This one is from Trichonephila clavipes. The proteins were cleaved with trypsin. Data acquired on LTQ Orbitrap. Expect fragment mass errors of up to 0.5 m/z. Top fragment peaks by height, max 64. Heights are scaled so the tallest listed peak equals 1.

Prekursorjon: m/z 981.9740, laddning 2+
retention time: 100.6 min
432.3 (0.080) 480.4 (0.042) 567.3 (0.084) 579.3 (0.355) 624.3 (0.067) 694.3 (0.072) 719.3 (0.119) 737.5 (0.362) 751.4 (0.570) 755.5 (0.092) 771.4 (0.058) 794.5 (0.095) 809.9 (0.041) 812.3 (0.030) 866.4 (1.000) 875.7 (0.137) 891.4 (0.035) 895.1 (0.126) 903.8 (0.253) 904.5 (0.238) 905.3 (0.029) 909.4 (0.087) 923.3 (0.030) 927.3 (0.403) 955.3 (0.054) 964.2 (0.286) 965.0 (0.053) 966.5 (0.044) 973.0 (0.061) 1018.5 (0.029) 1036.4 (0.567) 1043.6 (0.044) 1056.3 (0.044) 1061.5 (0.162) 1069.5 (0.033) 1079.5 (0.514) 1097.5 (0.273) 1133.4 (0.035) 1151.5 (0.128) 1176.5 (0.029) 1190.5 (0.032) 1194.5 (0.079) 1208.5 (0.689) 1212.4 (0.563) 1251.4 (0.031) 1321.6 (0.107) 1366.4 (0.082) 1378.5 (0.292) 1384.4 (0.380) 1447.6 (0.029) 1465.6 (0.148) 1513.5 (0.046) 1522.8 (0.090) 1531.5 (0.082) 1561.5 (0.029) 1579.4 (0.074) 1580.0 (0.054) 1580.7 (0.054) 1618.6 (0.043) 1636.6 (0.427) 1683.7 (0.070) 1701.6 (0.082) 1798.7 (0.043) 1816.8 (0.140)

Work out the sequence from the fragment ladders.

Taking the precursor at m/z 981.9740 with its charge of 2+, we get a neutral mass of 1961.933 Da.

Starting from water plus a proton (19.018), the y series reads from the C-terminus:
y? 432.3: +413.3 = a gap, left open
y? 579.3: +147.0 = F
y? 694.3: +115.0 = D
y? 751.4: +57.1 = G
y? 866.4: +115.0 = D
y? 1036.4: +170.0 = a mass that would fit A + V, or G + L/I
y? 1151.5: +115.1 = D
y? 1208.5: +57.0 = G
y? 1321.6: +113.1 = L/I
y? 1378.5: +56.9 = G
y? 1465.6: +87.1 = S
y? 1522.8: +57.2 = G
y? 1636.6: +113.8 = possibly N, or G + G
Step from the final y ion to the whole peptide (MH+): 326.3 = possibly Y + Y

The b-ion series, read from the N-terminus, with a start of 1.007 (one proton):
b? 755.5: +754.5 = a gap, left open
b? 812.3: +56.8 = G
b? 927.3: +115.0 = D
b? 1097.5: +170.2 = a mass that would fit A + V, or G + L/I
b? 1212.4: +114.9 = D
b? 1384.4: +172.0 = a mass that would fit A + T, or D + G
b? 1531.5: +147.1 = F
b? 1701.6: +170.1 = a mass that would fit A + V, or G + L/I
b? 1816.8: +115.2 = D
Subtract the last b ion from the whole peptide (MH+, less water): 128.1 = K/Q

That gives [326.3 Da][113.8 Da]GSGLGD[170.2 Da]DGDF[170.1 Da]D(K/Q); these steps do not settle the rest. L is written for L/I.

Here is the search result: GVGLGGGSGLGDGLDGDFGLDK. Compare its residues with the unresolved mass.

The gap of 326.3 is GVGL, calculated 326.195.
The gap of 113.8 is GG, calculated 114.043.
The gap of 170.2 is GL, calculated 170.106.
The gap of 170.1 is GL, calculated 170.106.
Its calculated mass is 1961.933 Da, and the precursor gives 1961.933.

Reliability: near certain
Identified fragments: 432.3 y4, 480.4 b7-18, 567.3 b8-18, 579.3 y5, 624.3 b9-18, 694.3 y6, 737.5 b10-18, 751.4 y7, 755.5 b10, 794.5 b11-18, 809.9 y18-18^2, 812.3 b11, 866.4 y8, 875.7 y19^2, 895.1 y20-18^2, 903.8 y20^2, 909.4 b12-18, 927.3 b12, 966.5 b13-18, 973.0 p-18^2, 1018.5 y10-18, 1036.4 y10, 1069.5 a14, 1079.5 b14-18, 1097.5 b14, 1133.4 y11-18, 1151.5 y11, 1190.5 y12-18, 1194.5 b15-18, 1208.5 y12, 1212.4 b15, 1251.4 b16-18, 1321.6 y13, 1366.4 b17-18, 1378.5 y14, 1384.4 b17, 1447.6 y15-18, 1465.6 y15, 1513.5 b18-18, 1522.8 y16, 1531.5 b18, 1618.6 y18-18, 1636.6 y18, 1683.7 b20-18, 1701.6 b20, 1798.7 b21-18, 1816.8 b21